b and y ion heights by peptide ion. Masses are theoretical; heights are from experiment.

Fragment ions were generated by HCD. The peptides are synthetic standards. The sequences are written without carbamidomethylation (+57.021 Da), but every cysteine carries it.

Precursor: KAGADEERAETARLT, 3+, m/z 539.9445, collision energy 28
120.066|2 y1
200.139|11 b2
233.150|1 y2
328.198|2 b4
429.209|3 b8^2
443.225|6 b5
459.262|8 y8^2
460.288|1 y4
523.783|32 y9^2
529.249|2 b10^2
561.336|3 y5
572.267|6 b6
588.304|16 y10^2
645.818|5 y11^2
681.336|3 y12^2
709.847|61 y13^2
745.366|100 y14^2
761.415|1 y7

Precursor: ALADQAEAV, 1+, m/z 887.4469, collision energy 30
185.128|56 b2
256.166|52 b3
371.193|82 b4
499.251|100 b5
570.288|86 b6
699.331|64 b7

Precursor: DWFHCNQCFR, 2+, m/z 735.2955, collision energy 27
175.119|12 y1
302.114|44 b2
322.187|3 y2
449.182|4 b3
482.218|10 y3
511.208|100 y7^2
584.742|92 y8^2
586.241|13 b4
610.277|11 y4
677.782|36 y9^2
724.320|27 y5
746.271|4 b5
884.350|90 y6
1021.409|68 y7
1168.478|21 y8